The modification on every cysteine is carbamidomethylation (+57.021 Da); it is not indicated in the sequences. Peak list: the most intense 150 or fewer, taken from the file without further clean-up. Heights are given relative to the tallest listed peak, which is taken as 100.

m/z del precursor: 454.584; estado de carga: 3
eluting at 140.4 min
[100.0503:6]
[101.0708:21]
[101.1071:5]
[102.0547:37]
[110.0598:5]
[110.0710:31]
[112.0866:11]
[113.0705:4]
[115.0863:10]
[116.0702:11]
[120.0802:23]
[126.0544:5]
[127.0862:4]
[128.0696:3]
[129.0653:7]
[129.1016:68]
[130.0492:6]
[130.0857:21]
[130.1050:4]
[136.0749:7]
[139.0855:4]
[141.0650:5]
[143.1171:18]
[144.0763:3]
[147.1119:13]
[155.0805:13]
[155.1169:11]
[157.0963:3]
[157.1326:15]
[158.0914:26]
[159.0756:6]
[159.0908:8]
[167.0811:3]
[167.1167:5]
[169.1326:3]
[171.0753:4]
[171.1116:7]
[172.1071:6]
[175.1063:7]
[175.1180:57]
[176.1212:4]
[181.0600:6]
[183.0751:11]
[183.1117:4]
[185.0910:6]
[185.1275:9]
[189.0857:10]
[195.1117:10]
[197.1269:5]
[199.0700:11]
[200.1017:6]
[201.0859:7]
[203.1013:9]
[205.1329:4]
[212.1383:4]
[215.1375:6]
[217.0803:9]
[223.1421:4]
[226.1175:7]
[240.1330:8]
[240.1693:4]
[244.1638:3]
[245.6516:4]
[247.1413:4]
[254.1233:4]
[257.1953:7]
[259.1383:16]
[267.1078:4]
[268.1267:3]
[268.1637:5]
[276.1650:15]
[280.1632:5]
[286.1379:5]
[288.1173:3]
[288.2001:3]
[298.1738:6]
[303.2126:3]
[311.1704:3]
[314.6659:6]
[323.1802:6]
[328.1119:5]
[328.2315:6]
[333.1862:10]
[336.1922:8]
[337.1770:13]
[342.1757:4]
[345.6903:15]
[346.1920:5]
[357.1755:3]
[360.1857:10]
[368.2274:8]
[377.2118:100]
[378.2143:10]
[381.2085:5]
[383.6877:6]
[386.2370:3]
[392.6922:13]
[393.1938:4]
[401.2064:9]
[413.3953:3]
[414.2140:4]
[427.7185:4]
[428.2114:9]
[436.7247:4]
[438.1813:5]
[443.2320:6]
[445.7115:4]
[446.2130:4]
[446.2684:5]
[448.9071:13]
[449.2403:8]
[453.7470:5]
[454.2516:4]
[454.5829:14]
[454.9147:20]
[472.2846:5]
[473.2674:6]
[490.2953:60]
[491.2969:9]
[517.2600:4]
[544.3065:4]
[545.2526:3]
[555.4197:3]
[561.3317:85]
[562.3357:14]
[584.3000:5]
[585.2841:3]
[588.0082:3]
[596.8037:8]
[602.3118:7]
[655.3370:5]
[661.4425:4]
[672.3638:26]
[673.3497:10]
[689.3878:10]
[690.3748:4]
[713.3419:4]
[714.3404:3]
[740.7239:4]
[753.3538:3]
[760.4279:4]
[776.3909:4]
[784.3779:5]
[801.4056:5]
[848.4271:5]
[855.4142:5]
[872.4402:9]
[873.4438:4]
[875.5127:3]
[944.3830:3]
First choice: KKESEAQAITTR [secure, 99%]
Formula: C56H100N18O21
Explained intensity: 64%
Assignments:
101.0708 Imm-Q
101.1071 a1
102.0547 Imm-E
112.0866 Imm-R-NH3
129.1016 b2++
157.1326 AI-CO internal
158.0914 y1-NH3
172.1071 AQ-CO internal
175.1063 TT-CO internal
175.1180 y1
176.1212 y1 isotope
183.0751 EA-H2O internal
185.0910 TT-H2O internal
185.1275 AI internal
189.0857 ES-CO internal
197.1269 IT-H2O internal
199.0700 ES-H2O internal
200.1017 AQ internal
201.0859 EA internal
203.1013 TT internal
215.1375 IT internal
217.0803 ES internal
240.1693 b2-NH3
245.6516 y4++
257.1953 b2
259.1383 y2-NH3
276.1650 y2
288.1173 SEA internal
336.1922 y6-H2O++
337.1770 b6++
360.1857 y3-NH3
368.2274 b3-H2O
377.2118 y3
378.2143 y3 isotope
386.2370 b3
392.6922 b7-NH3++
393.1938 b7-NH3++ isotope
401.2064 b7++
427.7185 b8-H2O++
428.2114 b8-NH3++
436.7247 b8++
448.9071 precursor-NH3+++
449.2403 precursor-NH3+++ isotope
454.5829 precursor+++
454.9147 precursor+++ isotope
472.2846 y4-H2O
473.2674 b4
490.2953 y4
491.2969 y4 isotope
544.3065 y5-NH3
561.3317 y5
562.3357 y5 isotope
584.3000 b5-H2O
585.2841 b5-NH3
602.3118 b5
655.3370 b6-H2O
672.3638 y6-NH3
673.3497 b6
689.3878 y6
760.4279 y7
784.3779 b7-NH3
801.4056 b7
855.4142 b8-NH3
872.4402 b8
873.4438 b8 isotope

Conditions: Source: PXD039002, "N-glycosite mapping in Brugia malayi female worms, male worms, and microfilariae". The sample was prepared from Brugia malayi. Sample details: material: whole worms; time: adult male; treatment: PNGase F deglycosylation in 18O water; extract: total tryptic peptides (no enrichment). Digestion protease: trypsin. The spectra were recorded on Q Exactive.